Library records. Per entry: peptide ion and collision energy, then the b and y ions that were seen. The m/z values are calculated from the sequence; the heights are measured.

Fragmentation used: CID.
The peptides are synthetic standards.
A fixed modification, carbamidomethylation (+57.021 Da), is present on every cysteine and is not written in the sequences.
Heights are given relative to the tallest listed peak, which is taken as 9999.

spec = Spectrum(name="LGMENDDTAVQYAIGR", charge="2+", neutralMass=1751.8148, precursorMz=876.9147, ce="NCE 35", productMz=np.array([302.153, 345.224, 416.262, 431.196, 439.248, 545.239, 547.285, 579.325, 660.266, 707.383, 726.342, 775.293, 791.862, 806.452, 820.373, 877.489, 947.378, 978.537, 1046.446, 1093.564, 1174.505, 1208.591, 1322.634, 1337.568, 1408.605, 1451.676, 1521.689, 1578.710, 1582.717, 1639.738]), RelativeIntensity=np.array([111, 1716, 3364, 621, 97, 496, 180, 5966, 1379, 9999, 572, 1660, 1000, 5849, 462, 7, 1048, 3361, 2378, 3466, 1828, 2477, 3308, 1548, 1332, 627, 2541, 334, 82, 60]), assignment=["b(3)", "y(3)", "y(4)", "b(4)", "y(8)^2", "b(5)", "y(10)^2", "y(5)", "b(6)", "y(6)", "y(13)^2", "b(7)", "y(14)^2", "y(7)", "y(15)^2", "y(8)", "b(9)", "y(9)", "b(10)", "y(10)", "b(11)", "y(11)", "y(12)", "b(12)", "b(13)", "y(13)", "b(14)", "b(15)", "y(14)", "y(15)"])

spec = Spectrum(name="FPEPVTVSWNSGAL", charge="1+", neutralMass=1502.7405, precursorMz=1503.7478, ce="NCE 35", productMz=np.array([461.235, 471.224, 570.292, 647.315, 671.340, 734.347, 770.408, 833.415, 857.440, 934.463, 1033.531, 1043.520, 1130.584, 1157.563, 1244.595, 1259.627, 1301.616, 1356.679, 1372.653]), RelativeIntensity=np.array([406, 236, 950, 615, 946, 1116, 7382, 681, 1921, 2376, 264, 2805, 8285, 4262, 2959, 1186, 1883, 2241, 9999]), assignment=["y(5)", "b(4)", "b(5)", "y(6)", "b(6)", "y(7)", "b(7)", "y(8)", "b(8)", "y(9)", "y(10)", "b(9)", "y(11)", "b(10)", "b(11)", "y(12)", "b(12)", "y(13)", "b(13)"])

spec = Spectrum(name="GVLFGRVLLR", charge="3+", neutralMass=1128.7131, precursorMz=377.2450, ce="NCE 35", productMz=np.array([157.097, 175.119, 201.147, 250.681, 270.181, 288.203, 315.690, 328.732, 357.243, 365.224, 401.287, 417.250, 421.766, 430.777, 474.271, 478.308, 487.319, 500.355, 630.372, 656.457, 729.441, 842.525, 955.609, 973.631]), RelativeIntensity=np.array([756, 9, 4, 6, 381, 67, 50, 11, 703, 53, 58, 109, 81, 2900, 10, 4, 9999, 37, 5, 1, 6, 1, 1, 1]), assignment=["b(2)", "y(1)", "y(3)^2", "y(4)^2", "b(3)", "y(2)", "b(6)^2", "y(5)^2", "y(6)^2", "b(7)^2", "y(3)", "b(4)", "b(8)^2", "y(7)^2", "b(5)", "b(9)^2", "y(8)^2", "y(4)", "b(6)", "y(5)", "b(7)", "b(8)", "b(9)", "y(8)"])

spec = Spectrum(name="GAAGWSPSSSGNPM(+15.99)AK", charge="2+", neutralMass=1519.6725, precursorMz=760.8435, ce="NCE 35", productMz=np.array([218.150, 257.124, 365.185, 443.204, 462.238, 496.229, 530.236, 539.745, 576.281, 627.289, 633.302, 661.296, 696.814, 714.321, 720.334, 732.333, 801.353, 807.367, 888.385, 894.399, 945.406, 991.451, 1059.449, 1078.483, 1156.502, 1264.563, 1303.537, 1321.584, 1374.574, 1392.621]), RelativeIntensity=np.array([47, 118, 42, 1711, 1752, 451, 2512, 471, 227, 277, 1590, 1210, 2181, 289, 987, 213, 302, 559, 333, 575, 239, 9999, 1415, 7382, 31, 267, 107, 167, 349, 30]), assignment=["y(2)", "b(4)", "y(3)", "b(5)", "y(4)", "y(10)^2", "b(6)", "y(11)^2", "y(5)", "b(7)", "y(6)", "y(13)^2", "y(14)^2", "b(8)", "y(7)", "y(15)^2", "b(9)", "y(8)", "b(10)", "y(9)", "b(11)", "y(10)", "b(12)", "y(11)", "b(13)", "y(12)", "b(14)", "y(13)", "b(15)", "y(14)"])

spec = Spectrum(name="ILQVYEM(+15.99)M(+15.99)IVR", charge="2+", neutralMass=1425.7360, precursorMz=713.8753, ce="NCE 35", productMz=np.array([227.175, 274.187, 341.175, 355.234, 387.271, 405.696, 454.302, 487.228, 534.307, 536.762, 600.791, 617.366, 657.333, 681.342, 746.408, 810.385, 893.444, 973.448, 1040.479, 1072.517, 1153.563, 1200.575, 1252.632, 1313.659]), RelativeIntensity=np.array([626, 1343, 365, 3586, 672, 202, 2206, 724, 1031, 66, 6191, 1712, 1138, 3786, 996, 4714, 452, 9999, 585, 5283, 1566, 1169, 2873, 12]), assignment=["b(2)", "y(2)", "y(5)^2", "b(3)", "y(3)", "y(6)^2", "b(4)", "y(7)^2", "y(4)", "y(8)^2", "y(9)^2", "b(5)", "y(10)^2", "y(5)", "b(6)", "y(6)", "b(7)", "y(7)", "b(8)", "y(8)", "b(9)", "y(9)", "b(10)", "y(10)"])

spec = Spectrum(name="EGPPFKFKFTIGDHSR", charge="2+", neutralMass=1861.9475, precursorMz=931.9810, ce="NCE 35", productMz=np.array([262.151, 284.124, 381.177, 399.210, 466.255, 514.237, 528.245, 571.258, 590.313, 604.315, 656.340, 668.362, 675.366, 684.342, 741.896, 785.390, 790.423, 801.409, 803.409, 838.949, 844.925, 867.460, 932.458, 1060.553, 1078.572, 1179.620, 1207.622, 1292.704, 1335.717, 1349.725, 1464.752, 1482.785, 1579.838, 1601.811, 1676.891, 1688.843]), RelativeIntensity=np.array([38, 5, 259, 4997, 47, 267, 361, 1180, 15, 24, 223, 326, 123, 605, 120, 2754, 542, 150, 511, 5663, 204, 9999, 16, 2827, 270, 152, 3305, 415, 1272, 197, 2041, 235, 385, 87, 8, 166]), assignment=["y(2)", "b(3)", "b(4)", "y(3)", "b(8)^2", "y(4)", "b(5)", "y(5)", "b(10)^2", "y(10)^2", "b(6)", "y(11)^2", "b(12)^2", "y(6)", "y(12)^2", "y(7)", "y(13)^2", "b(14)^2", "b(7)", "y(14)^2", "b(15)^2", "y(15)^2", "y(8)", "y(9)", "b(9)", "b(10)", "y(10)", "b(11)", "y(11)", "b(12)", "b(13)", "y(12)", "y(13)", "b(14)", "y(14)", "b(15)"])